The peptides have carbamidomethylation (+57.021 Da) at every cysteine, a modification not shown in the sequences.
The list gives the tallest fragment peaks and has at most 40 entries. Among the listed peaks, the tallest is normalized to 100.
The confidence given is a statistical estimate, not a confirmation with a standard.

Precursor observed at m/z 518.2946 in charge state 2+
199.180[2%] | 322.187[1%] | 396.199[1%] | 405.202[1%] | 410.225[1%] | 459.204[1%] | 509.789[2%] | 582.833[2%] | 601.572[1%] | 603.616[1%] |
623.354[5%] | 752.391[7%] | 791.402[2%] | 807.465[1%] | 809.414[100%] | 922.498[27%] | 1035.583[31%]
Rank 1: IIGEK[+86.0368]SFR
How sure: high, 90%
Modified residues: hydroxyisobutyrylation on K5
Error: -1.3 ppm
Cleavages seen: 5 of 7
Neutral mass: 1034.575 Da
Fragment matches:
ion	m/z
y_2	322.187
y_4	623.354
y_5	752.391
y_6	809.414
y_7	922.498
y_6-H2O	791.402
a_2	199.180
precursor	1035.583

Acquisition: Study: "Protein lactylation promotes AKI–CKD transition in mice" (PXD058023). The biological source of the sample is Mus musculus. Sample conditions: material: kidney. The peptides come from proteins digested with trypsin. Recorded on timsTOF Pro. Fragment m/z values are singly charged equivalents where a charge could be assigned, and as recorded otherwise.